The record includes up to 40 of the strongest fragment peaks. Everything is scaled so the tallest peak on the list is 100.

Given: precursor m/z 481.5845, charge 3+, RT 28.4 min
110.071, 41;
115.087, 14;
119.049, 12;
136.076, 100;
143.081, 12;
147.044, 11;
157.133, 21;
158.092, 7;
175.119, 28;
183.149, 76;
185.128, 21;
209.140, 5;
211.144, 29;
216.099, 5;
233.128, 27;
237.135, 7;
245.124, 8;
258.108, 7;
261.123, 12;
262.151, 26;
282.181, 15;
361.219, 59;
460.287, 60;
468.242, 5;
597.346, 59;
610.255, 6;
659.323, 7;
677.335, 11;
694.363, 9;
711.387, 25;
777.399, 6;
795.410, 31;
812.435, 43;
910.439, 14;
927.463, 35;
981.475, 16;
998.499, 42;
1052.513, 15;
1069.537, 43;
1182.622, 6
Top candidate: YPLAADTNHVVSR [very high, 99%]
Molecular formula: C63H99N19O20
Monoisotopic mass: 1441.7314 Da
Share of listed intensity explained: 95%
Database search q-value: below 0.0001
Protein match: Uncharacterized protein (BG04_3628, A0A0B6AL41)
Peak assignments:
  175.119 y1
  262.151 y2
  361.219 y3
  460.287 y4
  597.346 y5
  711.387 y6
  812.435 y7
  927.463 y8
  998.499 y9
  1069.537 y10
  1182.622 y11
  261.123 b2
  158.092 y1-NH3
  245.124 y2-NH3
  694.363 y6-NH3
  795.410 y7-NH3
  910.439 y8-NH3
  981.475 y9-NH3
  1052.513 y10-NH3
  233.128 a2
  115.087 AA-CO internal
  143.081 AA internal
  157.133 LA-CO internal
  183.149 PL-CO internal
  185.128 LA internal
  209.140 HV-CO internal
  211.144 PL internal
  216.099 TN internal
  237.135 HV internal
  258.108 AAD internal
  282.181 PLA internal
  468.242 PLAAD internal
  110.071 Imm-H
  136.076 Imm-Y

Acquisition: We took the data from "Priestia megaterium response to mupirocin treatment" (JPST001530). Material from Priestia megaterium NBRC 15308 = ATCC 14581 was analysed. Enzyme: trypsin. MS instrument: Q Exactive.